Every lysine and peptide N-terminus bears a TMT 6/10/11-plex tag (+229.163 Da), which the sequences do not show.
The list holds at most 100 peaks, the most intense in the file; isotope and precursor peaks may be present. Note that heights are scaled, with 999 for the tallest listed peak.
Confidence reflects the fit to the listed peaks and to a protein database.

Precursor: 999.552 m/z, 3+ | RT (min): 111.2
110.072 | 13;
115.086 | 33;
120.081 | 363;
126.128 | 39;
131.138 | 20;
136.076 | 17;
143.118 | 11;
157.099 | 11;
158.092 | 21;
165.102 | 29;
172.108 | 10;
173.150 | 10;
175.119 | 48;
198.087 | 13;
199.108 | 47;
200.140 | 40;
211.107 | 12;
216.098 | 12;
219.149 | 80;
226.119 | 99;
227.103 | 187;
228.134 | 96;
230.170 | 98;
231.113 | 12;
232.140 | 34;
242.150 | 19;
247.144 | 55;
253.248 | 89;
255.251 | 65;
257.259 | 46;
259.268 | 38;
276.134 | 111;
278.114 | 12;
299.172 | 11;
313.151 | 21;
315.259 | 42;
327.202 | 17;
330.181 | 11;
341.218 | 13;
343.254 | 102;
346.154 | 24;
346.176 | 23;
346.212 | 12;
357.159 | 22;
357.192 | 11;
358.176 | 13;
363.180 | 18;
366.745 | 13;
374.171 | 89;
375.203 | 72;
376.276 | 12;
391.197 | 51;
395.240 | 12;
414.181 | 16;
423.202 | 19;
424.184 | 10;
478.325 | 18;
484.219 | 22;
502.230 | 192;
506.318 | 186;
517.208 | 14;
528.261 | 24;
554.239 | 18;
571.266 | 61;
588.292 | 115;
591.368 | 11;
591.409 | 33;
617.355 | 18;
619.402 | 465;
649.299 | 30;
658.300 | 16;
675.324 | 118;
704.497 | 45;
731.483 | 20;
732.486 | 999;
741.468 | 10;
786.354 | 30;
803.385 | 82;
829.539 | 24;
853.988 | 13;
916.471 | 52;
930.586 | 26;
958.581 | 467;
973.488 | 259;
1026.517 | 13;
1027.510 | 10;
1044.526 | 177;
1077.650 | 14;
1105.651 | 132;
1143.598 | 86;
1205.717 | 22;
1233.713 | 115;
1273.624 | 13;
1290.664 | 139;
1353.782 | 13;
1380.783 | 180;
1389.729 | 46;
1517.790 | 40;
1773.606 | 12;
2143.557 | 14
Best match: IYLLPEFQFVQVFVAGIQSPQMGR
Conf.: confident
Elemental formula: C139[13C]4H219N32[15N]O35S; Intensity explained: 88%; Bonds covered: 22 of 23; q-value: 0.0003; Observed mass: 2995.634 Da; Order not shown by the fragments: P20-Q21
Annotated peaks: 732.486 = b4; 958.581 = b6; 619.402 = b3; 120.081 = F immonium; 973.488 = y9; 502.230 = PEFQ internal; 227.103 = PE internal; 506.318 = b2; 1380.783 = b9; 1044.526 = y10; 1290.664 = y12; 1105.651 = b7; 675.324 = y6; 588.292 = y5; 1233.713 = b8; 276.134 = FQ internal; 343.254 = b1; 226.119 = PQ internal; 230.170 = cleaved tag; 228.134 = VQ internal; 374.171 = PEF internal; 1143.598 = y11; 803.385 = y7; 219.149 = FV-CO internal; 375.203 = QFV internal; 571.266 = y5-NH3; 247.144 = FV internal; 916.471 = y8; 175.119 = y1; 199.108 = PE-CO internal; 1389.729 = y13; 315.259 = a1; 1517.790 = y14; 200.140 = VQ-CO internal; 126.128 = reporter ion; 232.140 = y2; 591.409 = a3; 786.354 = y7-NH3; 649.299 = PEFQF internal; 930.586 = a6; 829.539 = b5; 346.154 = y3-NH3; 357.159 = PQM internal; 1205.717 = a8; 158.092 = y1-NH3; 313.151 = QSP internal; 131.138 = reporter ion; 423.202 = FQF internal; 242.150 = IQ internal; 478.325 = a2; 363.180 = y3; 327.202 = VQV internal; 136.076 = Y immonium; 658.300 = y6-NH3; 414.181 = PQMG internal; 1077.650 = a7; 341.218 = VAGI internal; 1026.517 = y10-H2O; 198.087 = QS-H2O internal; 346.212 = VFV internal; 216.098 = QS internal; 299.172 = GIQ internal

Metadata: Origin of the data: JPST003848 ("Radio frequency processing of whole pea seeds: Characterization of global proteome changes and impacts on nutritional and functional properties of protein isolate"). Organism(s): Lathyrus oleraceus subsp. oleraceus. Conditions of this sample: material: seed protein isolate. Proteins were proteolysed with trypsin. Mass spectrometer: Q Exactive.